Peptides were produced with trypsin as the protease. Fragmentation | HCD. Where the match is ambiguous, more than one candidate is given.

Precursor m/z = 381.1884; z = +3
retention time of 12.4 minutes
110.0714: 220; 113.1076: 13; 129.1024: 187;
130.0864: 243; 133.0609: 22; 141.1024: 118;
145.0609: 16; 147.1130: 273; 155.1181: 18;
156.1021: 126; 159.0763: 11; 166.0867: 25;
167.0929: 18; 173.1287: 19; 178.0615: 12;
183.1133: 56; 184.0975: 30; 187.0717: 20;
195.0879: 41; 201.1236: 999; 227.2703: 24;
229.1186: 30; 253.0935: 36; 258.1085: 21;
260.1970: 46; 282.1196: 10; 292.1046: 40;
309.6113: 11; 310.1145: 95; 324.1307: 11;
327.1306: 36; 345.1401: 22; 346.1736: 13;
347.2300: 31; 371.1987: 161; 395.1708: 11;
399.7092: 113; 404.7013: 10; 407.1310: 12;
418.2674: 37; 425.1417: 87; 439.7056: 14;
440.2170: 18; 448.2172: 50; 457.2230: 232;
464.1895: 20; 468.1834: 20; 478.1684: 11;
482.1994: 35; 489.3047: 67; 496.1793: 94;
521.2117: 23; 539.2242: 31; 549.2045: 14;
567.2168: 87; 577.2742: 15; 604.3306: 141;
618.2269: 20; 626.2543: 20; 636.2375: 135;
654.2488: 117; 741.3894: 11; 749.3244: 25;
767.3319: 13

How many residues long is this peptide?
11 amino acid residues.

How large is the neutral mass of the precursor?
1140.543 Da, found by subtracting 1.00728 from the m/z and multiplying the difference by 3.

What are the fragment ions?
y1+ +K at 147.1130; y2+ +I at 260.1970; y3+ +S at 347.2300; y4+ +A at 418.2674; y5+ +A at 489.3047; y6+ +D at 604.3306; y7+ +H at 741.3894; y7++ at 371.1987; y8++ +G at 399.7092; y9++ +D at 457.2230; b2+ +DI at 229.1186; b6++ at 327.1306; y1-H2O+ at 129.1024; y1-NH3+ at 130.0864; y9-H2O++ at 448.2172; a2+ at 201.1236; AS internal at 159.0763; GH-CO internal at 167.0929; DA internal at 187.0717; GH internal at 195.0879; HD internal at 253.0935; DAA internal at 258.1085; DGH internal at 310.1145; HDA internal at 324.1307; DAAS internal at 345.1401; HDAA internal at 395.1708; DGHD internal at 425.1417; imm. H at 110.0714

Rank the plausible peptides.
DIDGHDAASIK [very strong]

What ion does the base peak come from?
Assignment for m/z 201.1236: a2+, i.e. the first 2 residues (DI), charge 1+, minus CO.

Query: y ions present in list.
y1, y2, y3, y4, y5, y6, y7, y8 and y9.

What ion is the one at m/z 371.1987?
The signal at m/z 371.1987 is annotated y7++: the last 7 residues (HDAASIK), charge 2+.